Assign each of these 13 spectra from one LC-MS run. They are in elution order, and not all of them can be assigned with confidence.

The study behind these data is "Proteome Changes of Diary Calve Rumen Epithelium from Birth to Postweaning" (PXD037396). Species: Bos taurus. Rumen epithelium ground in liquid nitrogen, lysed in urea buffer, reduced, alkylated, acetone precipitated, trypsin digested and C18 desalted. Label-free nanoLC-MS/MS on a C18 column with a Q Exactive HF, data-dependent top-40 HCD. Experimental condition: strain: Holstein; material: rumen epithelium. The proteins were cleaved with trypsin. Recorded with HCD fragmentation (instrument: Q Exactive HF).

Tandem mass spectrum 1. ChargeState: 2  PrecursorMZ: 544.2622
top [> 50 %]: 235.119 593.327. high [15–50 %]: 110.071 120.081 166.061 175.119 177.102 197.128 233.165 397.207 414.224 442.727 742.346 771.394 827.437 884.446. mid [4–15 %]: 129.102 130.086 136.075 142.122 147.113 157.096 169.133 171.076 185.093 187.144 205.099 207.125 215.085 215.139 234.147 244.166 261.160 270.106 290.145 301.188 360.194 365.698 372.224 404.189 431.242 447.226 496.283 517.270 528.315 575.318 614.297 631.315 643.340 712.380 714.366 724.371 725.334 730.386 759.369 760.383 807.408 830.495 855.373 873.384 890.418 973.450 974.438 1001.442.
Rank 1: LTMQ(-nh3)NLNDR
Chance of being right: 35%
Other contenders: ITMQ(-nh3)NLNDR (35%); LTMQN(-nh3)LNDR (5%)
Labelled peaks for the first candidate: y1 175.12, y2 290.15, y3 404.19, y4 517.27, y5 631.32, y6 742.35, y7 873.38, y8 974.44, b2 215.14, y7-18 855.37, b2-18 197.13, a2 187.14

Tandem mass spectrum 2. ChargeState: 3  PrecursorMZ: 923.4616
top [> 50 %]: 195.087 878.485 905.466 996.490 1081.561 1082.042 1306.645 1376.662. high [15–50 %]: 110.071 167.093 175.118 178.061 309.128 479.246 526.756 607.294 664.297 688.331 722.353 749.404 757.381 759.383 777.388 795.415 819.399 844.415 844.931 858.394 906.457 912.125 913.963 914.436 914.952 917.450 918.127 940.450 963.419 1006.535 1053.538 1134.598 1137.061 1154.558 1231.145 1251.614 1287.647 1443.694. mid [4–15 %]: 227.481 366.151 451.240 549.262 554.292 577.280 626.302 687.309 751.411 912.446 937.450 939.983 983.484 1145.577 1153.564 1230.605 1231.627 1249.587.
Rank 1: GHNGLQGLP(ox)GLAGHHGDQGAPGAVGPAGPR
Chance of being right: 40%
Labelled peaks: y1 175.12, y10 878.49, y12 1006.54, y13 1134.60, y15 1306.65, y16 1443.69, y16^2+ 722.35, y18^2+ 819.40, y21^2+ 939.98, y22^2+ 996.49, y24^2+ 1081.56, y25^2+ 1145.58, y27^2+ 1230.61, y28^2+ 1287.65, b2 195.09, b3 309.13, b4 366.15, b5 479.25, b6 607.29, b8 777.39, y14-18 1231.63, y25-17^2+ 1137.06, b8-18 759.38, b20-17^2+ 937.45, a2 167.09, a5 451.24, a8 749.40, p-18^3+ 917.45, imm. H 110.07

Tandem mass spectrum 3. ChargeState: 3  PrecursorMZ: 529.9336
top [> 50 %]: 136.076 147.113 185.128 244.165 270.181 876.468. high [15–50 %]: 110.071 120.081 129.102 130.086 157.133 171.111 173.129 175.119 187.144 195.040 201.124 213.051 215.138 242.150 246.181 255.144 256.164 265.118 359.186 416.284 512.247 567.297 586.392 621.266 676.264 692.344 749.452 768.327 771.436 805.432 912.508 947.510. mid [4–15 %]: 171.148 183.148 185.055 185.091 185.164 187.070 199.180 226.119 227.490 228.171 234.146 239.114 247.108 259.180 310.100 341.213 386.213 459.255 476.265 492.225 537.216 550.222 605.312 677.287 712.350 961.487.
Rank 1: DN(-nh3)PQTHYYAVAVVK
Chance of being right: 70%
Labelled peaks: y1 147.11, y2 246.18, y3^2+ 173.13, y4 416.28, y6 586.39, y7 749.45, y8 912.51, b2 213.05, b3 310.10, b6 676.26, b9^2+ 537.22, y1-18 129.10, y1-17 130.09, y2-18 228.17, y10-17^2+ 567.30, b2-18 195.04, a2 185.06, int AVA 242.15, int VAV 270.18, imm. H 110.07, imm. Y 136.08

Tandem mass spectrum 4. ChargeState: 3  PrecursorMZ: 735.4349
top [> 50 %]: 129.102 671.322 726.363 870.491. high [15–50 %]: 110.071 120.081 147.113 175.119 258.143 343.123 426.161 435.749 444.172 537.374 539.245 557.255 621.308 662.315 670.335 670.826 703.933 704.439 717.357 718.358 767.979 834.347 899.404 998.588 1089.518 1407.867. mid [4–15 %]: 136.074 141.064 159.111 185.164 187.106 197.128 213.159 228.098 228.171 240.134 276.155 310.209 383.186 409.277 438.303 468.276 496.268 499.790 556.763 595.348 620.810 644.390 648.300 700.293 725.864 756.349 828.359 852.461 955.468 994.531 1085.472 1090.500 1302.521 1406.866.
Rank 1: (+26)-GGSDTLIKPVLVKPEGVLVEK
Chance of being right: 90%
Labelled peaks: y1 147.11, y2 276.16, y6 644.39, y8 870.49, y8^2+ 435.75, y9 998.59, y9^2+ 499.79, y13 1406.87, y13^2+ 703.93, y14^2+ 767.98, b2 141.06, b3 228.10, b4 343.12, b5 444.17, b6 557.26, b7 670.34, y1-18 129.10, y2-18 258.14, b5-18 426.16, b6-18 539.25, b12-17^2+ 595.35, int VL-28 185.16, int PV 197.13, int VL 213.16, int VK 228.17, int PVLV 409.28, int IKPV 438.30, int PVLVK 537.37, y13^2+ 13C 704.44, y13 13C 1407.87

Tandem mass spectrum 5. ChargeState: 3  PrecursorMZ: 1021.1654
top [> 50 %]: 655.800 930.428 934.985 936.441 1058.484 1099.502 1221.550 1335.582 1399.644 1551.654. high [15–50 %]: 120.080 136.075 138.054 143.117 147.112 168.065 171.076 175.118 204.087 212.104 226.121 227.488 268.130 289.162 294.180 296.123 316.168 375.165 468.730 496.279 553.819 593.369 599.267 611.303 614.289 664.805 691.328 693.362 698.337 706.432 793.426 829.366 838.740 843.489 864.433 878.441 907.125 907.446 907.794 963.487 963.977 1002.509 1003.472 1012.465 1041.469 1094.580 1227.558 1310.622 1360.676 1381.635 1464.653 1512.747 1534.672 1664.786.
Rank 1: GLDGPP(ox)GP(ox)DGLQGP(ox)P(ox)GP(ox)P(ox)GTSSIAHGFLITR
Chance of being right: 20%
Other contenders: GLDGP(ox)P(ox)GPDGLQGP(ox)P(ox)GP(ox)P(ox)GTSSIAHGFLITR (15%)
Localization is not certain.
Labelled peaks for the first candidate: y1 175.12, y6 706.43, y7 843.49, y15^2+ 793.43, y17^2+ 878.44, y18^2+ 934.99, y19^2+ 963.49, b3-18 268.13, a2 143.12, imm. F 120.08

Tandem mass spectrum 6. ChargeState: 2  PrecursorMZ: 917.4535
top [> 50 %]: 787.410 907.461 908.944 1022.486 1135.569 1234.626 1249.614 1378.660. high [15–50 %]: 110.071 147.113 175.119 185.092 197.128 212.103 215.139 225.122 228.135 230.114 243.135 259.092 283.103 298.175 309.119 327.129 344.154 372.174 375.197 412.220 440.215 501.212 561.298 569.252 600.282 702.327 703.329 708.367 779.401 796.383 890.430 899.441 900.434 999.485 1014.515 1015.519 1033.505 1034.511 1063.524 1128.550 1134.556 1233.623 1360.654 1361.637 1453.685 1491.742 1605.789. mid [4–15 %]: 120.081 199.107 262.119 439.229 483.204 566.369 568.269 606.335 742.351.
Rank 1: ELEEVVTSALQQETEK selected as M+1
Chance of being right: 45%
Labelled peaks: y1 147.11, y9 1033.51, y10 1134.56, y11 1233.62, b2 243.14, b3 372.17, b4 501.21, b5 600.28, b2-18 225.12, b4-18 483.20, a2 215.14, y9 13C 1034.51, y10 13C 1135.57, y11 13C 1234.63

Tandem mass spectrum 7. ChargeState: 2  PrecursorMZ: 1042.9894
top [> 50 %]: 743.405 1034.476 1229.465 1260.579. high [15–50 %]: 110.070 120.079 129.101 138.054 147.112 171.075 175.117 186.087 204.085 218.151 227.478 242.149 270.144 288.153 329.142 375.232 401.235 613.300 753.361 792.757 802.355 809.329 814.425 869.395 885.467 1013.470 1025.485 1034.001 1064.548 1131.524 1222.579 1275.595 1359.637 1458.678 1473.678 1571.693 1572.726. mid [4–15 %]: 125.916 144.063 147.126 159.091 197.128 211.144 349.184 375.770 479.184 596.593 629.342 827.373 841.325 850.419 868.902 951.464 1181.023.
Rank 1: SSILLDVKPWDDETDMAK plus a sodium ion in place of a proton (+21.982 Da), site not determined
Chance of being right: 90%
Labelled peaks: y1 147.11, y2 218.15, y3 349.18, y7 809.33, y10 1229.47, y13 1571.69, b3 288.15, b4 401.24, b6 629.34, b15^2+ 868.90, y1-18 129.10, b3-18 270.14, p-18^2+ 1034.00, p-17^2+ 1034.48, imm. W 159.09

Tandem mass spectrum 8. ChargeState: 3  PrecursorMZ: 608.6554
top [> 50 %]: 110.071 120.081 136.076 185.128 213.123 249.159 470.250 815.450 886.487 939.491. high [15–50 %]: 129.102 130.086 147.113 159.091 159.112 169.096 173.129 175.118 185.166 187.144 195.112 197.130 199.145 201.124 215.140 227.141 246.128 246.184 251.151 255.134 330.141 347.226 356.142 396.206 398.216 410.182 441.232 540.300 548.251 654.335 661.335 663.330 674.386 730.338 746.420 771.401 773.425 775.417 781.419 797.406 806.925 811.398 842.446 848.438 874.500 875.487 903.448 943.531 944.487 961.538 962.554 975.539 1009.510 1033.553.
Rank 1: (+26)-VSLDVNHFAPEELTVK
Chance of being right: 90%
Labelled peaks: y1 147.11, y2 246.18, y3 347.23, y7 815.45, y8 886.49, y9 1033.55, b2 213.12, b4 441.23, b5 540.30, b7^2+ 396.21, b9 1009.51, y1-18 129.10, y1-17 130.09, b2-18 195.11, a2 185.13, int PEE 356.14, imm. H 110.07, imm. F 120.08

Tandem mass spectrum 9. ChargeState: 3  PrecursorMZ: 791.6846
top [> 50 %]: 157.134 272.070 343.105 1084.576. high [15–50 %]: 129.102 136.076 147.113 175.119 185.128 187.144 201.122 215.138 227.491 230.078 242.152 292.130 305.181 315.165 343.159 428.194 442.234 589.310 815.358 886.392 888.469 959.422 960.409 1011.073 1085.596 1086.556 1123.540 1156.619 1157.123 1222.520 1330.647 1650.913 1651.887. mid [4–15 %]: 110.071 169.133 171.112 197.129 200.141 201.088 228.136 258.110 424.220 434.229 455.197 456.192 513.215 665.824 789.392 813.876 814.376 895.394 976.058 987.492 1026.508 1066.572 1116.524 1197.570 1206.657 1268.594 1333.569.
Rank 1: C(pyrocam)QAIGAYYIQHTC(cam)FQDESAK
Chance of being right: 75%
Labelled peaks: y1 147.11, y3 305.18, y4 434.23, y10 1222.52, y13^2+ 813.88, y14^2+ 895.39, y16^2+ 959.42, b2 272.07, b3 343.11, b4 456.19, b5 513.22, y1-18 129.10, y2-18 200.14, y2-17 201.12, y11-17 1333.57, y14-18^2+ 886.39, a4 428.19, int AIG 242.15, int GAY 292.13, imm. H 110.07, imm. Y 136.08, y13^2+ 13C 814.38

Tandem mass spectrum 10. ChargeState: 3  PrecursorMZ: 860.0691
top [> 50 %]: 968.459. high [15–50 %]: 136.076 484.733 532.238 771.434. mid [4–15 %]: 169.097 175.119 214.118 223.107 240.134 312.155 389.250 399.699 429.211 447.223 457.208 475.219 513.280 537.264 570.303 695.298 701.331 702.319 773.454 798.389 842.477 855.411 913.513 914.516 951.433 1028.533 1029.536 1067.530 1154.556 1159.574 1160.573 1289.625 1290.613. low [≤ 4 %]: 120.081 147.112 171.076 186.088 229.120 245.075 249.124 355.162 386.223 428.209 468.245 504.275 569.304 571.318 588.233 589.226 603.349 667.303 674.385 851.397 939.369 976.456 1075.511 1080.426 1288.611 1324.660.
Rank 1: EFSNQLAGQ(deam)VNVEMDAAP(ox)GVDLTR
Chance of being right: 45%
Other contenders: EFSNQLAGQ(deam)VNVEM(ox)DAAPGVDLTR (15%); EFSN(deam)QLAGQVNVEM(ox)DAAPGVDLTR (10%)
Localization is not certain.
Labelled peaks for the first candidate: y1 175.12, y3 389.25, y4 504.28, y5 603.35, y12 1290.61, b9 976.46, b10 1075.51, b12 1288.61, b5-18 588.23, b5-17 589.23, b6-18 701.33, b6-17 702.32, a2 249.12, imm. F 120.08

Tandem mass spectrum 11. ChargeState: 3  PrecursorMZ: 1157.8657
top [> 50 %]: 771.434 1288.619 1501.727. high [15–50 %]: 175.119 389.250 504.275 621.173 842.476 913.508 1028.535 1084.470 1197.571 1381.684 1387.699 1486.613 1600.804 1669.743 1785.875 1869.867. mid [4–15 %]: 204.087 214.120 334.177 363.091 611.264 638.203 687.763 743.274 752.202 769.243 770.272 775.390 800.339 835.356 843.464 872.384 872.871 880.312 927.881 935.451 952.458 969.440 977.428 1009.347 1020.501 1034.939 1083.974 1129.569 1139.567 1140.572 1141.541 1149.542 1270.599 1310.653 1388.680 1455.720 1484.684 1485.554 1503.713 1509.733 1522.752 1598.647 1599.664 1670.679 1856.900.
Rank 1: N(-nh3)H(ox)EEEMKEFSNQLAGQVNVEMDAAPAVDLTR
Chance of being right: 50%
Other contenders: N(-nh3)HEEEM(ox)KEFSNQLAGQVNVEMDAAPAVDLTR (15%)
Localization is not certain.
Labelled peaks for the first candidate: y1 175.12, y3 389.25, y4 504.28, y7 771.43, y8 842.48, y9 913.51, y10 1028.54, y12 1288.62, y13 1387.70, y14 1501.73, y15 1600.80, y17 1785.88, y18 1856.90, b5 638.20, b6 769.24, b11^2+ 687.76, y12-18 1270.60, y22-17^2+ 1141.54, b3-17 363.09, b5-17 621.17, b7-17 880.31, b8-17 1009.35, b12-17 1485.55, b12-17^2+ 743.27, b13-17 1598.65, b16-17^2+ 927.88, b17-17^2+ 977.43, b19-17^2+ 1083.97, int VN 214.12, b19-17^2+ 13C 1084.47, b13-17 13C 1599.66

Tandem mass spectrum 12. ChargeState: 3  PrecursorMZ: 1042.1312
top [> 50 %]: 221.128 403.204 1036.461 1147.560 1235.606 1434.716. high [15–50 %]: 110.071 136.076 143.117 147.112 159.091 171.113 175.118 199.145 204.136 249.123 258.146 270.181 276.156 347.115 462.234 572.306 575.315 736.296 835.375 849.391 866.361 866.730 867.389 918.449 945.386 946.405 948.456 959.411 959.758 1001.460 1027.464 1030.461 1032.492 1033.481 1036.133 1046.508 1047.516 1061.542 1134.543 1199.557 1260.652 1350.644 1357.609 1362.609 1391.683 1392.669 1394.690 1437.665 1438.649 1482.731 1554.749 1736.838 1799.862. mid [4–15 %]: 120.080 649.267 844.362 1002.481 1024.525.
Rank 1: TFYDAELAQM(ox)QTHISDTSVVLSMDNNR with a sodium ion in place of a proton (+21.982 Da); the site is not settled
Chance of being right: 90%
Labelled peaks: y1 175.12, y3 403.20, y5 649.27, y6 736.30, y7 849.39, y8 948.46, y9 1047.52, y10 1134.54, y11 1235.61, y12 1350.64, y13 1437.67, y18^2+ 1032.49, y25^2+ 1438.65, b2 249.12, b14^2+ 844.36, b16^2+ 945.39, b14-18^2+ 835.38, a2 221.13, p-18^3+ 1036.13, p-17^3+ 1036.46, int VV 199.15, imm. H 110.07, imm. F 120.08, imm. Y 136.08

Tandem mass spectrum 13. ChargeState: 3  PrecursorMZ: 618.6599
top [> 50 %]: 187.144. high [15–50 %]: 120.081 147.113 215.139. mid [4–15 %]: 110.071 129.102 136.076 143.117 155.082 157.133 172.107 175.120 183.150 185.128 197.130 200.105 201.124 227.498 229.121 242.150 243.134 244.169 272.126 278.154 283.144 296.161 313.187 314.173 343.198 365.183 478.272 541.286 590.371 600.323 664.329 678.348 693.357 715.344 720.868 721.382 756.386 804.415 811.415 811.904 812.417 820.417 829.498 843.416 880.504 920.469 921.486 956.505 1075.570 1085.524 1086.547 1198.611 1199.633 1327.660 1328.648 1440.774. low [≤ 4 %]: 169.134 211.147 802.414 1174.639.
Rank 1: TLQALEIELQSQLSMK and a sodium ion in place of a proton (+21.982 Da), position not fixed by the fragments
Chance of being right: 90%
Labelled peaks: y1 147.11, y2 278.15, y3 365.18, y4 478.27, y6 693.36, y9 1085.52, y10 1198.61, y11 1327.66, y11^2+ 664.33, y12^2+ 720.87, y13^2+ 756.39, y14^2+ 820.42, b2 215.14, b3 343.20, b8 920.47, y1-18 129.10, y14-18^2+ 811.42, y14-17^2+ 811.90, b2-18 197.13, a2 187.14, int AL-28 157.13, int AL 185.13, int LS 201.12, int LQ 242.15, int LE 243.13, int ALE-18 296.16, int LQA 313.19, int ALE 314.17